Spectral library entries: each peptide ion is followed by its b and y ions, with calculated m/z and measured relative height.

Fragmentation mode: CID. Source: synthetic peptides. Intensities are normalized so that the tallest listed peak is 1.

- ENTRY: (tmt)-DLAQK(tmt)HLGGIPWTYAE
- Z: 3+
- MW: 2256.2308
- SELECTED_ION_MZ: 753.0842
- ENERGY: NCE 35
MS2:
345.197=0.094 <b1>
382.161=0.019 <y3>
458.281=0.038 <b2>
483.209=0.057 <y4>
507.821=0.075 <b5 2+>
529.318=0.019 <b3>
576.351=0.245 <b6 2+>
622.309=0.019 <y11 2+>
632.893=0.510 <b7 2+>
657.377=0.038 <b4>
661.403=0.151 <b8 2+>
669.288=0.057 <y5>
689.914=1.000 <b9 2+>
746.456=0.132 <b10 2+>
766.341=0.491 <y6>
794.982=0.038 <b11 2+>
800.938=0.038 <y12 2+>
864.967=0.075 <y13 2+>
888.022=0.528 <b12 2+>
900.486=0.019 <y14 2+>
936.446=0.038 <y8>
938.546=0.226 <b13 2+>
957.028=0.075 <y15 2+>
993.468=0.038 <y9>
1014.635=0.038 <b5>
1020.078=0.170 <b14 2+>
1055.596=0.113 <b15 2+>
1106.552=0.019 <y10>

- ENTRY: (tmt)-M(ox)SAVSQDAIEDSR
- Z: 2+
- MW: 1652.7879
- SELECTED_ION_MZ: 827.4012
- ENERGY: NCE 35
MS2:
262.151=0.430 <y2>
377.206=0.130 <b1>
464.238=0.030 <b2>
506.221=0.050 <y4>
535.275=0.080 <b3>
619.305=0.020 <y5>
634.343=0.170 <b4>
690.342=1.000 <y6>
721.375=0.050 <b5>
805.369=0.070 <y7>
849.434=0.040 <b6>
933.427=0.030 <y8>
964.461=0.540 <b7>
1020.459=0.190 <y9>
1035.498=0.050 <b8>
1119.528=0.120 <y10>
1148.582=0.110 <b9>
1190.565=0.110 <y11>
1277.625=0.230 <b10>
1392.651=0.750 <b11>
1479.683=0.030 <b12>

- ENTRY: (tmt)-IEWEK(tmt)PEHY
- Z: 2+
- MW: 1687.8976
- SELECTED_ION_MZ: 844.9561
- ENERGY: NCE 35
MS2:
319.140=0.080 <y2>
343.254=0.090 <b1>
472.297=0.230 <b2>
545.235=0.130 <y4>
572.842=0.190 <b5 2+>
609.311=0.010 <y7 2+>
621.368=0.040 <b6 2+>
658.376=0.080 <b3>
673.833=0.050 <y8 2+>
685.890=0.670 <b7 2+>
754.419=1.000 <b8 2+>
787.419=0.310 <b4>
902.493=0.270 <y5>
1031.536=0.090 <y6>
1144.677=0.330 <b5>
1217.615=0.220 <y7>
1346.658=0.160 <y8>
1370.772=0.090 <b7>

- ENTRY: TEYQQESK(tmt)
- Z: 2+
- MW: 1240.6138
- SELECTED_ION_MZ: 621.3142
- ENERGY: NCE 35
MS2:
231.098=0.130 <b2>
360.708=0.030 <y4 2+>
376.276=0.420 <y1>
394.161=0.120 <b3>
424.737=0.090 <y5 2+>
463.308=1.000 <y2>
506.269=0.990 <y6 2+>
522.219=0.240 <b4>
570.790=0.040 <y7 2+>
592.350=0.740 <y3>
650.278=0.250 <b5>
720.409=0.790 <y4>
779.321=0.480 <b6>
848.468=0.240 <y5>
866.353=0.120 <b7>
1011.531=0.120 <y6>

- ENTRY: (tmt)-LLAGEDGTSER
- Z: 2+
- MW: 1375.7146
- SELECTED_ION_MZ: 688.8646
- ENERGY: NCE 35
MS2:
343.254=0.230 <b1>
391.194=0.010 <y3>
456.338=0.220 <b2>
492.241=0.010 <y4>
527.375=0.170 <b3>
549.263=1.000 <y5>
584.397=0.060 <b4>
664.290=0.160 <y6>
713.440=0.160 <b5>
793.332=0.020 <y7>
828.466=0.870 <b6>
850.354=0.190 <y8>
885.488=0.040 <b7>
921.391=0.230 <y9>
986.536=0.060 <b8>
1034.475=0.270 <y10>
1073.568=0.040 <b9>
1202.610=0.110 <b10>

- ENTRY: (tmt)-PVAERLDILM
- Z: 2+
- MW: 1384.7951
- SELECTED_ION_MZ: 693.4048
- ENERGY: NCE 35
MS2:
263.142=0.020 <y2>
391.740=0.070 <b5 2+>
426.291=0.060 <b2>
445.244=0.020 <y7 2+>
448.282=0.010 <b6 2+>
480.763=0.010 <y8 2+>
491.253=0.030 <y4>
497.328=0.110 <b3>
505.795=1.000 <b7 2+>
530.297=0.020 <y9 2+>
562.337=0.320 <b8 2+>
604.337=0.110 <y5>
618.879=0.590 <b9 2+>
626.371=0.110 <b4>
760.439=0.070 <y6>
782.472=0.020 <b5>
889.481=0.020 <y7>
895.556=0.130 <b6>
960.518=0.070 <y8>
1010.583=0.030 <b7>
1059.587=0.030 <y9>
1123.667=0.040 <b8>
1236.751=0.020 <b9>

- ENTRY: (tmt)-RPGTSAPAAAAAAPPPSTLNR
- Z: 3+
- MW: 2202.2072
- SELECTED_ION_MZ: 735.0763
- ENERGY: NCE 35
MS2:
344.193=0.020 <y6 2+>
392.719=0.070 <y7 2+>
441.246=0.280 <y8 2+>
476.764=0.020 <y9 2+>
484.280=0.010 <b8 2+>
519.798=0.050 <b9 2+>
555.317=0.150 <b10 2+>
590.835=0.350 <b11 2+>
626.354=0.430 <b12 2+>
654.357=0.010 <y14 2+>
661.873=1.000 <b13 2+>
687.378=0.070 <y6>
702.883=0.060 <y15 2+>
710.399=0.060 <b14 2+>
784.431=0.100 <y7>
799.462=0.010 <b6>
881.484=0.790 <y8>
952.521=0.110 <y9>
1023.558=0.070 <y10>
1094.595=0.020 <y11>
1251.701=0.020 <b12>
1322.738=0.100 <b13>

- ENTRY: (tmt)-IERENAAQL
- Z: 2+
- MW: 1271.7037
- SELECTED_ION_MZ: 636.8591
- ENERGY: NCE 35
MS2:
260.160=0.020 <y2>
343.254=0.030 <b1>
379.224=0.020 <b4 2+>
436.245=0.070 <b5 2+>
471.764=0.070 <b6 2+>
472.297=0.070 <b2>
507.283=0.170 <b7 2+>
516.278=0.060 <y5>
571.312=1.000 <b8 2+>
757.441=0.030 <b4>
801.421=0.070 <y7>
871.484=0.020 <b5>
930.464=0.080 <y8>
942.521=0.030 <b6>
1013.558=0.150 <b7>
1141.616=0.020 <b8>

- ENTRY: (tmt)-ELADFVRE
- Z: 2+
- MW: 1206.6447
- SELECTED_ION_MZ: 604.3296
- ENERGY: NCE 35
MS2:
304.162=0.010 <y2>
359.213=0.110 <b1>
403.230=0.040 <y3>
472.297=0.070 <b2>
530.803=0.300 <b7 2+>
543.334=0.070 <b3>
550.298=0.930 <y4>
658.361=1.000 <b4>
665.325=0.030 <y5>
736.362=0.060 <y6>
805.429=0.200 <b5>
849.446=0.130 <y7>
904.498=0.130 <b6>